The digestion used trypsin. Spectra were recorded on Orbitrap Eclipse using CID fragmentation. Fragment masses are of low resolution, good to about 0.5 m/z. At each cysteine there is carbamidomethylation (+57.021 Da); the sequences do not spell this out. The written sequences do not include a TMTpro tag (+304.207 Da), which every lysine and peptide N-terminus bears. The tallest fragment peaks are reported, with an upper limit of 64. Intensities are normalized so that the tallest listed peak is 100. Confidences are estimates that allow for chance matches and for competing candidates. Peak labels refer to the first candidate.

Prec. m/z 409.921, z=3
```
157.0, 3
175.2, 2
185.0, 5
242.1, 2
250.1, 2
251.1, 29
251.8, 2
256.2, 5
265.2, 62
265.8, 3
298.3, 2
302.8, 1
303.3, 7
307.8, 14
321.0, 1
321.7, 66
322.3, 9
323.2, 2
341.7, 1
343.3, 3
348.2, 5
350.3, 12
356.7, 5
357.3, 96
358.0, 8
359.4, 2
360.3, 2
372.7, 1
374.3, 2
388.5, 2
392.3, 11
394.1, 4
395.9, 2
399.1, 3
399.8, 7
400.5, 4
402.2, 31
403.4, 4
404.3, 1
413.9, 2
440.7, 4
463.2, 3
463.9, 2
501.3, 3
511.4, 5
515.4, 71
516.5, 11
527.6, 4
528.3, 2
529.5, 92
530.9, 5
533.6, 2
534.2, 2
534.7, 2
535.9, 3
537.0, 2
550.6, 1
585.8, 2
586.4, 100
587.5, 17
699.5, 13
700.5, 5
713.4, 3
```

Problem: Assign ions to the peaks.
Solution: 175.2 -> y1; 303.3 -> y2; 402.2 -> y3; 515.4 -> y4; 586.4 -> y5; 699.5 -> y6; 350.3 -> y6^2; 392.3 -> b1; 529.5 -> b2; 265.2 -> b2^2; 321.7 -> b3^2; 713.4 -> b4; 357.3 -> b4^2; 511.4 -> b2-H2O; 403.4 -> y3 M+1; 516.5 -> y4 M+1; 587.5 -> y5 M+1; 700.5 -> y6 M+1

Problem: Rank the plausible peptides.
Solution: SHLAIVQR
How sure: 99%

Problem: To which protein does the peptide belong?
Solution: Metal transporter CNNM1 (Cnnm1, Q0GA42), residues 527 to 534; the same sequence is also encoded elsewhere (other genes: 1).

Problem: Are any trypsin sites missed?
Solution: No, none.

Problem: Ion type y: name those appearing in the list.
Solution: y1, y2, y3, y4, y5 and y6.

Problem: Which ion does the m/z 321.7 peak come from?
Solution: Peak at m/z 321.7, assigned b3^2: the first 3 residues (SHL), charge 2+.